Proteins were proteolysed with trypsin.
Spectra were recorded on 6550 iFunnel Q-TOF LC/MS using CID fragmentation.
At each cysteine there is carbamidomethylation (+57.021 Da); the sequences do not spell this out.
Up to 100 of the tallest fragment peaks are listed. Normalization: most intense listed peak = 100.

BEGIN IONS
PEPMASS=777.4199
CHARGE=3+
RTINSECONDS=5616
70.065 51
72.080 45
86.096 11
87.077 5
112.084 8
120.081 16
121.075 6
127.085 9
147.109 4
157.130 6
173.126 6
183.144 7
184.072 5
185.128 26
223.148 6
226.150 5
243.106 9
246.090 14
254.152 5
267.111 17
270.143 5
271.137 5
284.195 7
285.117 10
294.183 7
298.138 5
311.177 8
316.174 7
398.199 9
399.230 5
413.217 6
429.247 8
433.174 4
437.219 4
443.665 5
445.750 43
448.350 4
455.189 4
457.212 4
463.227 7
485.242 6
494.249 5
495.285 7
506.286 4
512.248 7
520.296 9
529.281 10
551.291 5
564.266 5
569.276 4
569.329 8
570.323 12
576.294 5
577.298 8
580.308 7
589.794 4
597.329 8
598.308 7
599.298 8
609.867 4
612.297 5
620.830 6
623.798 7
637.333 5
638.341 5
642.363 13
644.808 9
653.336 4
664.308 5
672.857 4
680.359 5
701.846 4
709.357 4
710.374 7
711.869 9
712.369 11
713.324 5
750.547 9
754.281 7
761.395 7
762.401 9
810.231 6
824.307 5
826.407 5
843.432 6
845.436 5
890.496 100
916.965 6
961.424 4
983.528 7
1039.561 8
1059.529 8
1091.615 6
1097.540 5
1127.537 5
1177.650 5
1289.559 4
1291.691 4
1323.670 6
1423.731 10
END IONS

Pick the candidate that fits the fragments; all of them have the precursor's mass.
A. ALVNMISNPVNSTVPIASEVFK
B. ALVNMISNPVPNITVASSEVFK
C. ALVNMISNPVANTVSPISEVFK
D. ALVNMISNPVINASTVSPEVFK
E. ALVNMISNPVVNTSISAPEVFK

Pick A, ALVNMISNPVNSTVPIASEVFK. Match counts for b and y ions: 13 for A, 8 for B, 8 for C, 8 for D and 10 for E.

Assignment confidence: very high
Assigned peaks: 294.183 is y2, 680.359 is y6, 890.496 is y8, 445.750 is y8^2+, 495.285 is y9^2+, 1177.650 is y11, 1291.691 is y12, 185.128 is b2, 284.195 is b3, 529.281 is b5, 642.363 is b6, 843.432 is b8, 1039.561 is b10, 637.333 is y12-H2O^2+, 512.248 is b5-NH3, 712.369 is b7-NH3, 826.407 is b8-NH3, 1323.670 is b13-H2O, 1423.731 is b14-NH3, 246.090 is NM internal, 70.065 is imm P, 72.080 is imm V, 86.096 is imm L/I, 120.081 is imm F